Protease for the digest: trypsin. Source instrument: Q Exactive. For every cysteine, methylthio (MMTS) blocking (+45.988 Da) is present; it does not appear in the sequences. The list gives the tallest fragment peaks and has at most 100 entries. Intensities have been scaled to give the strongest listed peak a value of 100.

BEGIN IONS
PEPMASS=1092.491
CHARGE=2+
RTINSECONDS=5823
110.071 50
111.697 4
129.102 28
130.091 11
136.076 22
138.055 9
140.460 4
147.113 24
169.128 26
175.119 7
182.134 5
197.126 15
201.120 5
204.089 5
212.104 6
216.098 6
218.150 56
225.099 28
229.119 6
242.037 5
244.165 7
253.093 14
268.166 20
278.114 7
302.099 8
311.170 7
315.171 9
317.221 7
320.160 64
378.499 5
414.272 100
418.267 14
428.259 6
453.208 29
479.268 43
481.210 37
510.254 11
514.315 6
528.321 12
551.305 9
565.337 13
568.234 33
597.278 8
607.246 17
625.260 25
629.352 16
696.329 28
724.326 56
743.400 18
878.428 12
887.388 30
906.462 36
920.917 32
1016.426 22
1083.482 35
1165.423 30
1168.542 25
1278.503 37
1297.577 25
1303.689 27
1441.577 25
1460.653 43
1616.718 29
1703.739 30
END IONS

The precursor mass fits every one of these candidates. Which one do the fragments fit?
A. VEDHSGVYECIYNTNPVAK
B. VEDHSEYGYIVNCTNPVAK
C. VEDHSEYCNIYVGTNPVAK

Answer: A, VEDHSGVYECIYNTNPVAK. Match counts for b and y ions: 23 for A, 11 for B and 11 for C.

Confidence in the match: very strong, 99%
Annotation:
  414.27 y4
  320.16 int. GVY
  218.15 y2
  724.33 b7
  110.07 immonium H
  1460.65 y12
  1278.50 b11
  481.21 b4
  906.46 y8
  1083.48 prec-H2O++
  568.23 b5
  920.92 y16++
  887.39 b8
  1165.42 b10
  453.21 a4
  1616.72 y14
  696.33 a7
  129.10 y1-H2O
  225.10 int. HS
  625.26 b6
  1168.54 y10
  1441.58 b12
  1297.58 y11
  147.11 y1
  136.08 immonium Y
  1016.43 b9
  268.17 int. PVA
  743.40 y7
  607.25 b6-H2O
  629.35 y6
  197.13 int. PV
  253.09 int. DH
  528.32 y5
  317.22 y3
  278.11 int. YN
  311.17 int. NPV
  216.10 int. NT
  229.12 b2
  212.10 int. NP
  201.12 a2